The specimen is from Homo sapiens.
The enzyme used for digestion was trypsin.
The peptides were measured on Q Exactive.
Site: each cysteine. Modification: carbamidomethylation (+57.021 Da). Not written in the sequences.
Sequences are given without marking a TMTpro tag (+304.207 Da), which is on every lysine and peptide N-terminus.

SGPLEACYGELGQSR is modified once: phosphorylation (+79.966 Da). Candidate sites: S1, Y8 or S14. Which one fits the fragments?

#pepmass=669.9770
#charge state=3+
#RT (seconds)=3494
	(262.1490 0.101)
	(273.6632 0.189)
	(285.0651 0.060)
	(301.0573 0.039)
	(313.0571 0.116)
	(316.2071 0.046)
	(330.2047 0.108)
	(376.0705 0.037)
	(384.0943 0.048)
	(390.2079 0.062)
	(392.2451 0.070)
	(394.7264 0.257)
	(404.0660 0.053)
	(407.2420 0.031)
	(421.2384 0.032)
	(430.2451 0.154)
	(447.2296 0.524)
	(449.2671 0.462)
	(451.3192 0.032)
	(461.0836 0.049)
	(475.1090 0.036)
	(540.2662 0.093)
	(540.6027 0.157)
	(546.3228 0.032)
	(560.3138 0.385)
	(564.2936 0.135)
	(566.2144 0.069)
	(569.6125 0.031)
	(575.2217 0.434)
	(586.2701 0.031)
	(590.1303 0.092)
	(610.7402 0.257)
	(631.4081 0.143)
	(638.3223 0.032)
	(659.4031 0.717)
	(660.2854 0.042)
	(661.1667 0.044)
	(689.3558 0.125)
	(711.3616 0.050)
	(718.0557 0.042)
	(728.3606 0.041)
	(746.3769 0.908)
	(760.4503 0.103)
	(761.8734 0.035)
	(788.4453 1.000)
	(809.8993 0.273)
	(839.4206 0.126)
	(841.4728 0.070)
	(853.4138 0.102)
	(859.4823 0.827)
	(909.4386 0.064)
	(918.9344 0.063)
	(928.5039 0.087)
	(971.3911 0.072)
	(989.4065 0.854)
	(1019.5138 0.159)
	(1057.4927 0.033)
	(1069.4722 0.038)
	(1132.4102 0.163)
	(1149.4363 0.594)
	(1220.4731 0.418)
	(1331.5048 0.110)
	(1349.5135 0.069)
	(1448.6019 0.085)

Localization to Y8 is in line with y4 at 447.2296, y5 at 560.3138 and y7 at 746.3769; localization to S14 is not. b5 at 788.4453, b6 at 859.4823 and y8 at 989.4065 will fit Y8 but will not fit S1. The modified residue is Y8: SGPLEACY[+79.9663]GELGQSR.

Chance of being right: 0.99
Ions assigned: 262.1490 is y2, 301.0573 is int. Y[+79.9663]G, 376.0705 is int. CY[+79.9663]-CO, 390.2079 is y3, 392.2451 is b1, 404.0660 is int. CY[+79.9663], 447.2296 is y4, 449.2671 is b2, 546.3228 is b3, 560.3138 is y5, 566.2144 is y9-H2O++, 575.2217 is y9++, 590.1303 is int. CY[+79.9663]GE, 610.7402 is y10++, 631.4081 is a4, 659.4031 is b4, 689.3558 is y6, 728.3606 is y7-H2O, 746.3769 is y7, 760.4503 is a5, 788.4453 is b5, 841.4728 is b6-H2O, 859.4823 is b6, 971.3911 is y8-H2O, 989.4065 is y8, 1019.5138 is b7, 1132.4102 is y9-NH3, 1149.4363 is y9, 1220.4731 is y10, 1331.5048 is y11-H2O, 1349.5135 is y11, 1448.6019 is b10